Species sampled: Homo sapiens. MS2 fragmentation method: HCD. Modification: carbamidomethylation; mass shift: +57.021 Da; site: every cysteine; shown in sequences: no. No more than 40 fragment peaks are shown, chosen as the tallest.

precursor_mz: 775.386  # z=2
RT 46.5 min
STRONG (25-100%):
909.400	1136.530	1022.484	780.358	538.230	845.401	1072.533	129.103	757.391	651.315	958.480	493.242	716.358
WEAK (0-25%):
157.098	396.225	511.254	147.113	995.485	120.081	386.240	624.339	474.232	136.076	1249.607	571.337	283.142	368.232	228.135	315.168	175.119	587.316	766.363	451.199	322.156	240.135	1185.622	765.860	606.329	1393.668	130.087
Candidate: GVGSLNLEELSEM[Oxidation]R
Reliability: highly likely
Lower-ranked matches: none close
Modified residues: oxidation on M13; Source protein: Protein OS-9 (OS9, Q13438); Protein's organism: Homo sapiens
Annotation:
a2	129.103
b2	157.098
y1	175.119
internal LN	228.135
b4-18	283.142
internal SLN	315.168
y2	322.156
b5-18	396.225
y3	451.199
y4-64	474.232
b6-17	511.254
y4	538.230
y5-64	587.316
b7-17	624.339
y5	651.315
y6-64	716.358
y6	780.358
y7-64	845.401
y7	909.400
y8	1022.484
y9-64	1072.533
y9	1136.530
y10-64	1185.622
y10	1249.607
y12	1393.668